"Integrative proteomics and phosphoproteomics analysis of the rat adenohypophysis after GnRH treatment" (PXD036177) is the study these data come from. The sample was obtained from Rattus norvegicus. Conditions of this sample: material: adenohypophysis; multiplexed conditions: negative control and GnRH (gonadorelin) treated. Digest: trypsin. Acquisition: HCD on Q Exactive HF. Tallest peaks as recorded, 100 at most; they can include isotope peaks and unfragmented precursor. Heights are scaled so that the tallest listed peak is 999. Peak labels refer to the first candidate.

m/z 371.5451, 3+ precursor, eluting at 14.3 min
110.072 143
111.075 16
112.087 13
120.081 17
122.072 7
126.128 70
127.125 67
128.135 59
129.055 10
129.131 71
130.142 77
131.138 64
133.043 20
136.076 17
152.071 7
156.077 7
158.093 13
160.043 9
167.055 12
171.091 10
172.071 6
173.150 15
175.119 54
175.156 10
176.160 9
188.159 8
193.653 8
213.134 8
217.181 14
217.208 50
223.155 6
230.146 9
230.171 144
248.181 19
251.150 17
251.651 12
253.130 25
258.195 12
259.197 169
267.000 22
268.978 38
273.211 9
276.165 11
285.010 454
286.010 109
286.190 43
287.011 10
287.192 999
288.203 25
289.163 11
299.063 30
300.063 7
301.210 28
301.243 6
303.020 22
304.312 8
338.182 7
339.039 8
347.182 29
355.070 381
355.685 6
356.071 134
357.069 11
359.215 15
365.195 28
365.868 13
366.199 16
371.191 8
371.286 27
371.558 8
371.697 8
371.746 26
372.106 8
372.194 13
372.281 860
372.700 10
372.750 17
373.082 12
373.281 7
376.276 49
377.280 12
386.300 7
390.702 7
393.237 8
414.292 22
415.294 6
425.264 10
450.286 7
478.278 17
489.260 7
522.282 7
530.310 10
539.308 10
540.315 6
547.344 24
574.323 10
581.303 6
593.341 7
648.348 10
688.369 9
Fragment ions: {"175.119": "y1", "288.203": "y2", "425.264": "y3", "213.134": "y3++", "539.308": "y4", "301.210": "b1", "414.292": "b2", "574.323": "b3", "688.369": "b4", "158.093": "y1-NH3", "522.282": "y4-NH3", "273.211": "a1", "386.300": "a2", "365.868": "parent-NH3+++", "110.072": "imm(H)", "112.087": "imm(R-NH3)", "133.043": "imm(C(cam))", "230.171": "tag ion", "126.128": "tag reporter", "127.125": "tag reporter", "128.135": "tag reporter", "129.131": "tag reporter", "130.142": "tag reporter", "131.138": "tag reporter", "111.075": "imm(H) 13C", "366.199": "parent-NH3+++ 13C", "415.294": "b2 13C", "540.315": "y4 13C"}
Peptide call: [TMT6plex]-AIC[Carbamidomethyl]NHLR
How sure: high, 90%
Close rivals: n/a
Modified residues: a TMT 6/10/11-plex tag on the N-terminus and carbamidomethylation on C3; Monoisotopic mass: 1111.6123 Da; Precursor error: +1.0 ppm; Bonds covered: 6 of 6; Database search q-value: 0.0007; Observed mass: 1111.613 Da; Order taken from the database: none